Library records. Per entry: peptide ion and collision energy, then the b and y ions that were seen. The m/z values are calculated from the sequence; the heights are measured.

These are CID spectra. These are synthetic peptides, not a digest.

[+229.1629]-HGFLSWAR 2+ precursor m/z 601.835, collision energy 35
mz=175.119 int=12 <y1>
mz=246.156 int=4 <y2>
mz=316.679 int=1 <y5 2+>
mz=342.705 int=9 <b4 2+>
mz=367.229 int=31 <b1>
mz=386.221 int=3 <b5 2+>
mz=390.214 int=1 <y6 2+>
mz=424.251 int=10 <b2>
mz=432.235 int=8 <y3>
mz=479.261 int=9 <b6 2+>
mz=514.779 int=5 <b7 2+>
mz=519.267 int=13 <y4>
mz=571.319 int=35 <b3>
mz=632.352 int=23 <y5>
mz=684.403 int=28 <b4>
mz=771.435 int=23 <b5>
mz=779.420 int=22 <y6>
mz=836.441 int=100 <y7>
mz=957.514 int=15 <b6>
mz=1028.552 int=35 <b7>

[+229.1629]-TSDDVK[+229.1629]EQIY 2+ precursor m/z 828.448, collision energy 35
mz=331.218 int=3 <b1>
mz=418.250 int=2 <b2>
mz=533.277 int=32 <b3>
mz=552.266 int=1 <y4>
mz=552.819 int=11 <b6 2+>
mz=617.340 int=27 <b7 2+>
mz=619.827 int=1 <y8 2+>
mz=648.304 int=42 <b4>
mz=681.369 int=100 <b8 2+>
mz=737.911 int=66 <b9 2+>
mz=747.372 int=15 <b5>
mz=909.524 int=7 <y5>
mz=1008.593 int=28 <y6>
mz=1123.620 int=23 <y7>
mz=1233.673 int=1 <b7>
mz=1238.647 int=2 <y8>
mz=1325.679 int=4 <y9>

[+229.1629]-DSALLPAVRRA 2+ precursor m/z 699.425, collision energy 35
mz=246.156 int=1 <y2>
mz=345.197 int=23 <b1>
mz=432.229 int=2 <b2>
mz=483.814 int=2 <y9 2+>
mz=503.266 int=4 <b3>
mz=527.330 int=100 <y10 2+>
mz=572.363 int=2 <y5>
mz=576.851 int=10 <b9 2+>
mz=616.350 int=12 <b4>
mz=654.901 int=99 <b10 2+>
mz=669.415 int=35 <y6>
mz=729.434 int=15 <b5>
mz=782.500 int=3 <y7>
mz=826.487 int=1 <b6>
mz=895.584 int=2 <y8>
mz=897.524 int=2 <b7>
mz=966.621 int=2 <y9>
mz=996.593 int=2 <b8>
mz=1053.653 int=20 <y10>
mz=1152.694 int=5 <b9>

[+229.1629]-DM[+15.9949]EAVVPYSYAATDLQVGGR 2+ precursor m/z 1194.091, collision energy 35
mz=345.197 int=2 <b1>
mz=516.289 int=1 <y5>
mz=621.275 int=4 <b3>
mz=629.373 int=29 <y6>
mz=692.312 int=10 <b4>
mz=700.844 int=2 <y13 2+>
mz=744.400 int=3 <y7>
mz=791.381 int=23 <b5>
mz=798.904 int=4 <y15 2+>
mz=845.448 int=4 <y8>
mz=890.449 int=35 <b6>
mz=916.485 int=5 <y9>
mz=987.502 int=7 <b7>
mz=1150.565 int=12 <b8>
mz=1237.597 int=9 <b9>
mz=1400.661 int=4 <b10>
mz=1471.698 int=2 <b11>
mz=1497.733 int=100 <y14>
mz=1542.735 int=2 <b12>
mz=1596.802 int=23 <y15>
mz=1643.782 int=1 <b13>
mz=1695.870 int=9 <y16>
mz=1758.809 int=6 <b14>
mz=1766.907 int=6 <y17>
mz=1895.950 int=1 <y18>